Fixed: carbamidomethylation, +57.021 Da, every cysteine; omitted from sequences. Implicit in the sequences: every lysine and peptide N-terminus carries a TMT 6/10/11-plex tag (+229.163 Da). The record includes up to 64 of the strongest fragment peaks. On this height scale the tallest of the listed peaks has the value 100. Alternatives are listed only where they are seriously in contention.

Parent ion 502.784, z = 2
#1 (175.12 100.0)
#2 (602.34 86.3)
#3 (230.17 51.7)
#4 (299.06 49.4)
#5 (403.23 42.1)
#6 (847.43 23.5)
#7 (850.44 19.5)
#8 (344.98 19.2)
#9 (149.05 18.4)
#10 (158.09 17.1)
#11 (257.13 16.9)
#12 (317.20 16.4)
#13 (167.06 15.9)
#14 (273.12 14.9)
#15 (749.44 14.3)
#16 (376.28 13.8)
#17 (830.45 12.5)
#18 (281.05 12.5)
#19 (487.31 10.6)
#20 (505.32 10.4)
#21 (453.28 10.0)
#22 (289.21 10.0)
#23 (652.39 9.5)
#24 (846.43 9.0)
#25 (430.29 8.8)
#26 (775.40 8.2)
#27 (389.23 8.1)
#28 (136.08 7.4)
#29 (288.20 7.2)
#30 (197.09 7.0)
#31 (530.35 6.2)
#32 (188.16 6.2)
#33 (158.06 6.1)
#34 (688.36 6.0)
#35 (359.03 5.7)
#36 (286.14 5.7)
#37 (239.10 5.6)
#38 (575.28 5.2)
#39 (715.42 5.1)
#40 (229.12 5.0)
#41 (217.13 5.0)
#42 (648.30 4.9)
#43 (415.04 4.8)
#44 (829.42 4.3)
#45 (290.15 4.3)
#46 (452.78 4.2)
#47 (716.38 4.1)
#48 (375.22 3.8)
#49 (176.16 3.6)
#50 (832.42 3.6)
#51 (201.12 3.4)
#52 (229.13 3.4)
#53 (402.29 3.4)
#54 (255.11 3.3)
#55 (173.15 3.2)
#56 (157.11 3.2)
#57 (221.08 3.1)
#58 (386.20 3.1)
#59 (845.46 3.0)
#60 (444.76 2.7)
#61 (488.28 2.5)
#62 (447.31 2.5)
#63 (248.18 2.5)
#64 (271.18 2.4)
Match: SLGDIDR, near certain
Modified residues: only the fixed ones
Bonds covered: 6 of 6
Protein: Semaphorin-7A (Sema7a, Q9QUR8)
Residues: 336-342
Marked peaks: y1-H2O at 157.11 | y1-NH3 at 158.09 | y1 at 175.12 | internal DI-CO at 201.12 | internal DI at 229.12 | whole tag at 230.17 | y2-NH3 at 273.12 | internal LGD at 286.14 | a1 at 289.21 | y2 at 290.15 | b1 at 317.20 | y3-NH3 at 386.20 | a2 at 402.29 | y3 at 403.23 | b2 at 430.29 | b3 at 487.31 | y5 at 575.28 | b4 at 602.34 | y6 at 688.36 | b5 at 715.42 | b6 at 830.45

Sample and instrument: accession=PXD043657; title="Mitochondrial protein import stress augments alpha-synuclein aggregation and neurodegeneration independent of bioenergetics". The sample material stems from Mus musculus. Sample details: material: spinal cord, Triton X-100 insoluble fraction; extract: 0.5% Triton X-100 insoluble fraction. The digest was prepared with trypsin. Instrument = Orbitrap Fusion Lumos.